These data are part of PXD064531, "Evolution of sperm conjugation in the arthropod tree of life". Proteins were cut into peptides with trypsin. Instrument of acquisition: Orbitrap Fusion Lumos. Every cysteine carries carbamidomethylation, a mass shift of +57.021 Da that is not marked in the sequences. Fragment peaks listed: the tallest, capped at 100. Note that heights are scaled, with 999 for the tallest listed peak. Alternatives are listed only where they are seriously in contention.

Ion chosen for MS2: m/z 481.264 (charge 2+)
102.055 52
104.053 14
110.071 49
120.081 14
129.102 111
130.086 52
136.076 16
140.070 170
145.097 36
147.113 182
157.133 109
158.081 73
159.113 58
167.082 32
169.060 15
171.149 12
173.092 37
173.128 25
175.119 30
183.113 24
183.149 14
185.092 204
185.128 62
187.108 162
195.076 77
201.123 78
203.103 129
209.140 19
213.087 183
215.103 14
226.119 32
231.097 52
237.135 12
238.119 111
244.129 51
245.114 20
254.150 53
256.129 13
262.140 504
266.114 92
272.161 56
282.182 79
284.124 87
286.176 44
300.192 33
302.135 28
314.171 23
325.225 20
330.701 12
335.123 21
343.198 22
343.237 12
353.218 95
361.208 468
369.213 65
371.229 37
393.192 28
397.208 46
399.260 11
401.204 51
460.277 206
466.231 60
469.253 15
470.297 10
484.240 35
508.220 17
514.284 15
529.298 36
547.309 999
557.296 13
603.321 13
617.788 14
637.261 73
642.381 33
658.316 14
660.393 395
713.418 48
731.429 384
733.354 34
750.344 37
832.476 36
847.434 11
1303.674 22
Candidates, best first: {"ETALSVVDK": 0.99}
Modified residues: none
Formula: C41H72N10O16
Calculated mass: 960.5128 Da
Explained intensity: 76%
Backbone bonds with an ion: 8 of 8
From protein: Succinate--CoA ligase [ADP-forming] subunit beta, mitochondrial (g.22201, A0A1B6FSU6)
Position in protein: 203-211
Order not fixed by the main ion series: none
Fragment annotation:
147.113: y1 +K
262.140: y2 +D
361.208: y3 +V
460.277: y4 +V
547.309: y5 +S
660.393: y6 +L
330.701: y6²⁺
731.429: y7 +A
832.476: y8 +T
231.097: b2 +ET
302.135: b3 +A
129.102: y1-H2O
130.086: y1-NH3
244.129: y2-H2O
245.114: y2-NH3
343.198: y3-H2O
529.298: y5-H2O
642.381: y6-H2O
713.418: y7-H2O
213.087: b2-H2O
284.124: b3-H2O
397.208: b4-H2O
484.240: b5-H2O
102.055: a1
203.103: a2
145.097: internal TA-CO
157.133: internal AL-CO
159.113: internal SV-CO
173.092: internal TA
173.128: internal LS-CO
183.113: internal LS-H2O
185.128: internal AL
187.108: internal SV
201.123: internal LS
215.103: internal VD
254.150: internal ALS-H2O
272.161: internal ALS
282.182: internal LSV-H2O
286.176: internal TAL
300.192: internal LSV
314.171: internal VVD
371.229: internal ALSV
399.260: internal LSVV
401.204: internal SVVD
Probably co-isolated: DPIEDMSR (2+, m/z 481.72): y1 175.119, y3 393.192, y4 508.220, y5 637.261, y6 750.344